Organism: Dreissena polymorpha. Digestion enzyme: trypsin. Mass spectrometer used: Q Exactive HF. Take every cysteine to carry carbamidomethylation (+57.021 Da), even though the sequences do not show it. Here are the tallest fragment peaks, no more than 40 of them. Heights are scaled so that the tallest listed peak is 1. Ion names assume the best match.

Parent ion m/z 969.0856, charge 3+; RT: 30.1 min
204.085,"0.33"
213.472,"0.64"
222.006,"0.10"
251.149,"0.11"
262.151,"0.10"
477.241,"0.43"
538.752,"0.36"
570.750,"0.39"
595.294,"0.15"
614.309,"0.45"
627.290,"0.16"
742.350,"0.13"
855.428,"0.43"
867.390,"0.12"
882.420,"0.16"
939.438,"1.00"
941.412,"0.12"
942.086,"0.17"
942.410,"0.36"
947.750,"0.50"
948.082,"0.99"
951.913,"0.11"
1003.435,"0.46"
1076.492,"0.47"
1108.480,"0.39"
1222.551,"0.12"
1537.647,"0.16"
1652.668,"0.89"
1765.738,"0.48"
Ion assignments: y2 +SR at 262.15 | y4 +SQ at 477.24 | y5 +H at 614.31 | y6 +Q at 742.35 | y9 +GGM(ox) at 1003.44 | y10^2 +H at 570.75 | y11^2 +L at 627.29 | b10 at 1108.48 | b11 +N at 1222.55 | b14 +AED at 1537.65 | b15 +D at 1652.67 | b16 +L at 1765.74 | b17^2 +H at 951.91 | y8-64 at 882.42 | y9-64 at 939.44 | y10-64 at 1076.49 | y10-64^2 at 538.75 | y11-64^2 at 595.29 | prec-64^3 at 947.75 | LH internal at 251.15 | prec-64^3+i at 948.08
Interpretation: RSGIAEYSEDNAEDDLHGGM(ox)QHSQSR (0.90)
Modified residues: oxidation on M20 | Molecular formula: C115H177N39O48S | Theoretical neutral mass: 2904.2329 Da | Precursor error: +0.7 ppm | Matched intensity: 78% | Protein: Uncharacterized protein (DPMN_117771, A0A9D4JPL9) | Protein's organism: Dreissena polymorpha | Residues whose order the peaks leave open: R1-D10, A12-D14, G18-M20, S23-Q24, S25-R26